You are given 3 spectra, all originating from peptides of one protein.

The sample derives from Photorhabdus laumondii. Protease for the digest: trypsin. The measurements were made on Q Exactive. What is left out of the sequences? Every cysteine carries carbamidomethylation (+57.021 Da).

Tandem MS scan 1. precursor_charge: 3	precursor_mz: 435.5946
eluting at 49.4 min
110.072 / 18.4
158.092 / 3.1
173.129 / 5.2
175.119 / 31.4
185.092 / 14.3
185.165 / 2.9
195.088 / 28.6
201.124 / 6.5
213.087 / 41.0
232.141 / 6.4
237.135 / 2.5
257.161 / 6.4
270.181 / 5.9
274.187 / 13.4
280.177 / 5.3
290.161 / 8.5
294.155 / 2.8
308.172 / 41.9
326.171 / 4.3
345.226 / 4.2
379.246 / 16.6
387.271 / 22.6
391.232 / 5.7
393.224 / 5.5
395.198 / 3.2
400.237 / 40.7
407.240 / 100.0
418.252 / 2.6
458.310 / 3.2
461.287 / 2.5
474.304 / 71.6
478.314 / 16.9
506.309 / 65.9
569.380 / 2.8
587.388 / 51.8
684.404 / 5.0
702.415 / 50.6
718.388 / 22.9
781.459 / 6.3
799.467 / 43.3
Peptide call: HGIVVPDLSLVR, confident
Ions assigned: 407.240 -> b4 | 474.304 -> y4 | 506.309 -> b5 | 587.388 -> y5 | 702.415 -> y6 | 799.467 -> y7 | 308.172 -> b3 | 213.087 -> internal PD | 400.237 -> y7^2+ | 175.119 -> y1 | 195.088 -> b2 | 718.388 -> b7 | 387.271 -> y3 | 110.072 -> imm H | 478.314 -> a5 | 379.246 -> a4 | 185.092 -> internal PD-CO | 274.187 -> y2 | 290.161 -> b3-H2O | 201.124 -> internal LS | 257.161 -> y2-NH3 | 781.459 -> y7-H2O | 270.181 -> internal GIV | 391.232 -> y7-H2O^2+ | 280.177 -> a3 | 173.129 -> internal LS-CO | 684.404 -> y6-H2O | 326.171 -> internal PDL | 158.092 -> y1-NH3 | 569.380 -> y5-H2O

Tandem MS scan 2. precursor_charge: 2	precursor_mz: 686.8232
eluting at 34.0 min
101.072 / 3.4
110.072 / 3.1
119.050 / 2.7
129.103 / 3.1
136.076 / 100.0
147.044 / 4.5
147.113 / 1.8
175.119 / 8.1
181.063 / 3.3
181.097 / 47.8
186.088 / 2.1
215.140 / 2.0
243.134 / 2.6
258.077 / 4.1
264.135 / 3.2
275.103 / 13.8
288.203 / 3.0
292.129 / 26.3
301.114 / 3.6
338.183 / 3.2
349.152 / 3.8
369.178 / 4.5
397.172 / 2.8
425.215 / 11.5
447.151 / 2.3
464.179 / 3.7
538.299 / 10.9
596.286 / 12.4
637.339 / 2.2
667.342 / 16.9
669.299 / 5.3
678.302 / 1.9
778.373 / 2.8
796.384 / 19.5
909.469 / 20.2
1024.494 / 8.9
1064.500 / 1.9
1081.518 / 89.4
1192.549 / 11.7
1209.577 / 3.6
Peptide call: YQGDLEELSYR, confident
Ions assigned: 136.076 -> imm Y | 1081.518 -> y9 | 292.129 -> b2 | 909.469 -> y7 | 796.384 -> y6 | 667.342 -> y5 | 275.103 -> b2-NH3 | 596.286 -> y10-H2O^2+ | 1192.549 -> y10-NH3 | 425.215 -> y3 | 538.299 -> y4 | 1024.494 -> y8 | 175.119 -> y1 | 349.152 -> b3 | 464.179 -> b4 | 301.114 -> internal QGD | 1209.577 -> y10 | 101.072 -> imm Q | 264.135 -> a2 | 338.183 -> y2 | 778.373 -> y6-H2O | 243.134 -> internal LE | 447.151 -> b4-NH3 | 186.088 -> internal QG | 215.140 -> internal LE-CO | 1064.500 -> y9-NH3

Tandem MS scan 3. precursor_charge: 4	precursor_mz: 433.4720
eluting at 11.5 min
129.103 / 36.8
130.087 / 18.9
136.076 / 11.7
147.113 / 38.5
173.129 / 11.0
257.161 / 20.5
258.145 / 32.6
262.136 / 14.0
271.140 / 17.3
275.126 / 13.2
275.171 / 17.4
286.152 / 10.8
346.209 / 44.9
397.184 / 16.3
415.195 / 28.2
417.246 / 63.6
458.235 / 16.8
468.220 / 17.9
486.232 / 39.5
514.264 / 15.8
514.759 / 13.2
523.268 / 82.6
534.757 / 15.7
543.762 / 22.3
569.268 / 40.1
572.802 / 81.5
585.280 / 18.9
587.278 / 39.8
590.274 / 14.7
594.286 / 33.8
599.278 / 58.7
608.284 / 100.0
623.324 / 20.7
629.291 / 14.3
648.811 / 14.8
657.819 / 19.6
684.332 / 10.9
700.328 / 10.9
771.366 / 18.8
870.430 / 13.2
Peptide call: EREATVERDEVAAQK, confident
Ions assigned: 608.284 -> b10^2+ | 523.268 -> y9^2+ | 572.802 -> y10^2+ | 417.246 -> y4 | 599.278 -> b10-H2O^2+ | 346.209 -> y3 | 569.268 -> b5-H2O | 587.278 -> b5 | 486.232 -> b4 | 147.113 -> y1 | 129.103 -> y1-H2O | 258.145 -> y2-NH3 | 415.195 -> b3 | 543.762 -> b9^2+ | 623.324 -> y11^2+ | 257.161 -> y2-H2O | 657.819 -> b11^2+ | 130.087 -> y1-NH3 | 468.220 -> b4-H2O | 275.171 -> y2 | 271.140 -> internal AAQ | 458.235 -> a4 | 397.184 -> b3-H2O | 514.264 -> y9-H2O^2+ | 534.757 -> b9-H2O^2+ | 648.811 -> b11-H2O^2+ | 514.759 -> y9-NH3^2+ | 684.332 -> b12-H2O^2+ | 286.152 -> b2

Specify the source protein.
Chromosome partition protein MukB (mukB, Q7N6B7).

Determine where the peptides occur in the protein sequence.
YQGDLEELSYR (353-363), EREATVERDEVAAQK (639-653), HGIVVPDLSLVR (710-721).

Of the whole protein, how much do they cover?
The peptides cover 38 of the 1482 residues, i.e. 3%.